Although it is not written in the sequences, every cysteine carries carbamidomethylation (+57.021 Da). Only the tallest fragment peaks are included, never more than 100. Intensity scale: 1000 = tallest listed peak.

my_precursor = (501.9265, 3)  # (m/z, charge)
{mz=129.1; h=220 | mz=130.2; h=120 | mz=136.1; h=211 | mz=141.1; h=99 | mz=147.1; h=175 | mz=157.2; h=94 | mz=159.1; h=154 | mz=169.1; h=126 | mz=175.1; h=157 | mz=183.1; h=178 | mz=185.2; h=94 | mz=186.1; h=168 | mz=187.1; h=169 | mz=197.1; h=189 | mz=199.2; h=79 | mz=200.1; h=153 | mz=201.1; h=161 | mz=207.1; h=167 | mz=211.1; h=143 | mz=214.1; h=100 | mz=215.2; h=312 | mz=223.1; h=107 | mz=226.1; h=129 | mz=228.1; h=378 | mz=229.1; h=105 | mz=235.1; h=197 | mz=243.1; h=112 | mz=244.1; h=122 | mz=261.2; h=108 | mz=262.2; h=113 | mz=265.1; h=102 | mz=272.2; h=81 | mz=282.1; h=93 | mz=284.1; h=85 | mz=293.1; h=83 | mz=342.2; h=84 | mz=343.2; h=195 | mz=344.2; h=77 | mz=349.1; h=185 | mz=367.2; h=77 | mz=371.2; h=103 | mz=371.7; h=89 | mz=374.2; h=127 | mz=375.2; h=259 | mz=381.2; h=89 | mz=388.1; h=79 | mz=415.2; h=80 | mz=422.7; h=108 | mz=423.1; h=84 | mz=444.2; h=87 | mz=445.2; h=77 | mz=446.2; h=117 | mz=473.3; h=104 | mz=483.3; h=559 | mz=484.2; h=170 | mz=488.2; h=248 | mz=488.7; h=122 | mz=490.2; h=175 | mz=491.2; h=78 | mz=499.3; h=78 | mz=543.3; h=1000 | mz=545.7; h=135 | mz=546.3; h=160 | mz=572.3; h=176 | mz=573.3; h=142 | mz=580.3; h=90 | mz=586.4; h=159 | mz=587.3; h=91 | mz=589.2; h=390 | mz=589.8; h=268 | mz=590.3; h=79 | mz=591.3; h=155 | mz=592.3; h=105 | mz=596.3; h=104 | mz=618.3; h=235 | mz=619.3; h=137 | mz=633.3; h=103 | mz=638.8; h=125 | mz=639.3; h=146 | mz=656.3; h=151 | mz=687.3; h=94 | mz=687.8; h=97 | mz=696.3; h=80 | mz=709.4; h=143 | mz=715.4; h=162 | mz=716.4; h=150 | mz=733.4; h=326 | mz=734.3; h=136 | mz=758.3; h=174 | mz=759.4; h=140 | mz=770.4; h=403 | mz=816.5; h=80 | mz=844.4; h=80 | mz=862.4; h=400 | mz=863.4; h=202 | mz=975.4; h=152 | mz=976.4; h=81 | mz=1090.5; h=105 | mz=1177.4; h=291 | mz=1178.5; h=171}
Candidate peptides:
1) LNVSDLEDKDISR	secure, 99%
PTMs: none | Elemental formula: C62H106N18O25 | Calculated monoisotopic mass: 1502.7577 Da | Precursor error: +0.0 ppm | Cleavages seen: 12 of 12 | From protein: Heat shock protein DnaJ-like (Tery_5067, Q10UV3)
Fragment assignments:
| m/z | ion |
|---|---|
| 175.1 | y1 |
| 200.1 | a2 |
| 211.1 | b2-17 |
| 228.1 | b2 |
| 244.1 | y2-18 |
| 262.2 | y2 |
| 367.2 | y6^2 |
| 375.2 | y3 |
| 488.2 | y8^2 |
| 490.2 | y4 |
| 491.2 | y4 13C |
| 545.7 | y9^2 |
| 589.2 | y10^2 |
| 618.3 | y5 |
| 639.3 | y11^2 |
| 696.3 | y12^2 |
| 733.4 | y6 |
| 734.3 | y6 13C |
| 862.4 | y7 |
| 863.4 | y7 13C |
| 975.4 | y8 |
| 976.4 | y8 13C |
| 1090.5 | y9 |

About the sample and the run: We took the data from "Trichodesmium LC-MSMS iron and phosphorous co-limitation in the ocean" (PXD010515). The analysed material came from Trichodesmium erythraeum IMS101. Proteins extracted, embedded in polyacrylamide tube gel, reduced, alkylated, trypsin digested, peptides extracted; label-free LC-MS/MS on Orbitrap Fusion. Sample conditions: strain: IMS101. The protein sample was treated with trypsin for digestion. Acquisition was done on Orbitrap Fusion. Expect fragment mass errors of up to 0.5 m/z.